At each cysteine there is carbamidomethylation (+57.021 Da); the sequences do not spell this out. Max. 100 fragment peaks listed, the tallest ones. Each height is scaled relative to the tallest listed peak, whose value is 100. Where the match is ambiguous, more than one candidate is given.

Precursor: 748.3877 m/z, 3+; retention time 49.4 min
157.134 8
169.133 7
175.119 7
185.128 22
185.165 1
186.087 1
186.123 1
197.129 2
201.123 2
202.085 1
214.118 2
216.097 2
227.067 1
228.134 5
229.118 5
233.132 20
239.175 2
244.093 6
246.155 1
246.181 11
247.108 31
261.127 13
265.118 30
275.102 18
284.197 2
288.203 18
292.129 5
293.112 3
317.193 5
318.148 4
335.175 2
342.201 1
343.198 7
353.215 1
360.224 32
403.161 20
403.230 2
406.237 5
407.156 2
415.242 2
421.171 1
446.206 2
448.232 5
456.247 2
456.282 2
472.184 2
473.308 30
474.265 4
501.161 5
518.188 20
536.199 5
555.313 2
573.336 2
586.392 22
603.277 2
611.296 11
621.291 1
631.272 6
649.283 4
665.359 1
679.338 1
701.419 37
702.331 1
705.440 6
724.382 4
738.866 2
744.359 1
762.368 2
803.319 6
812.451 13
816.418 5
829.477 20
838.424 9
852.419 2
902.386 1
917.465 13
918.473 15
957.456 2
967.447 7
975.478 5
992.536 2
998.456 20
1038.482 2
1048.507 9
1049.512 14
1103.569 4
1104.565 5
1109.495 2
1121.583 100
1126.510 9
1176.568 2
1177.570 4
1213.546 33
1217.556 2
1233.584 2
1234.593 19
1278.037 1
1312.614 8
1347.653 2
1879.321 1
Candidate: (ac)-WEMARHLREYQDLLNVK, probable, 90%
Mods: acetylation on the N-terminus | Chemical formula: C100H155N29O28S | Bond coverage: 8 of 16 | Protein match: Neurofilament medium polypeptide (NEFM, P07197) | Position in protein: 375-391 | Species: Homo sapiens | Measured neutral mass: 2242.141 Da | Stretches of unproven order: W1-R8, V16-K17
Fragment annotation:
246.181  y2
360.224  y3
473.308  y4
586.392  y5
701.419  y6
829.477  y7
415.242  y7++
992.536  y8
1121.583  y9
343.198  y3-NH3
456.282  y4-NH3
812.451  y7-NH3
406.237  y7-H2O++
1103.569  y9-H2O
1233.584  b9-H2O
342.201  internal-DLL
403.161  internal-EYQ-H2O
407.156  internal-YQD
421.171  internal-EYQ
456.247  internal-DLLN
536.199  internal-EYQD
1104.565  y9-H2O M+1

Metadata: Biological source: Homo sapiens. Experimental condition: strain: primary adipose-derived stem cells; medium: StemPro E8 serum- and albumin-free medium; time: 24 h preconditioning; method: nanoUPLC C18 reversed phase, Q Exactive Plus, positive mode, label-free. Digestion of the proteins employed trypsin. For these spectra the fragmentation method was HCD.